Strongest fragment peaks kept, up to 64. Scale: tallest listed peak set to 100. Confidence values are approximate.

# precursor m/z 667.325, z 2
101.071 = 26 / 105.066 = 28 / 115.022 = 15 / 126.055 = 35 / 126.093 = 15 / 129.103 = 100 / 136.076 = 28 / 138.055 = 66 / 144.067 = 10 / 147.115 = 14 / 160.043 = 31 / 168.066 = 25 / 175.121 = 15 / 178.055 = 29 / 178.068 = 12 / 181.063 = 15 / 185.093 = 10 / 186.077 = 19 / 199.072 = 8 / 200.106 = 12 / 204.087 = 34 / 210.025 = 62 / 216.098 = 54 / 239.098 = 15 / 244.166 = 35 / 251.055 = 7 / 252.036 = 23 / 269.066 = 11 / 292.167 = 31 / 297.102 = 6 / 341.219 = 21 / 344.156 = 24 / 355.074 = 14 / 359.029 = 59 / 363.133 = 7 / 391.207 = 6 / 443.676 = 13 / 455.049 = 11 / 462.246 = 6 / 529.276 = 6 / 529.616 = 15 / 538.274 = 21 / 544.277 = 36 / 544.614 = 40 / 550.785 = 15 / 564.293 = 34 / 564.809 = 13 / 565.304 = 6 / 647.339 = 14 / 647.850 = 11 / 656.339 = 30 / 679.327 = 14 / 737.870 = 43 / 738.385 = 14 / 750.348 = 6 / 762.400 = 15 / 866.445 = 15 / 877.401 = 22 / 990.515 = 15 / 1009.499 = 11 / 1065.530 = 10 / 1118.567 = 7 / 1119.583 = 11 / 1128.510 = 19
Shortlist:
* SQQLDSNVAM[Oxidation]PK (prob. 99%)
Modifications: oxidation on M10
Calculated monoisotopic mass: 1332.6344 Da
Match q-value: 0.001
Source protein: Gem-associated protein 2 (Gemin2, Q9CQQ4)
Organism: Mus musculus
Precursor neutral mass: 1332.635 Da
Residues the ladder does not order: S1-Q2, S6-V8
Assignments: 147.115 = y1, 244.166 = y2, 391.207 = y3, 462.246 = y4, 762.400 = y7, 877.401 = y8, 990.515 = y9, 1118.567 = y10, 216.098 = b2, 344.156 = b3, 129.103 = y1-H2O, 544.277 = y5-NH3, 550.785 = y10-H2O++, 199.072 = b2-NH3, 101.071 = imm. Q

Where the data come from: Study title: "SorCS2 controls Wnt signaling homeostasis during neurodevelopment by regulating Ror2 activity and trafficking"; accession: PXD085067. Species of origin: Mus musculus. Conditions of this sample: extract: Ror2 immunoprecipitation; treatment: vehicle; method: nanoLC-MS/MS, Q Exactive, data-dependent HCD. Proteins were proteolysed with trypsin.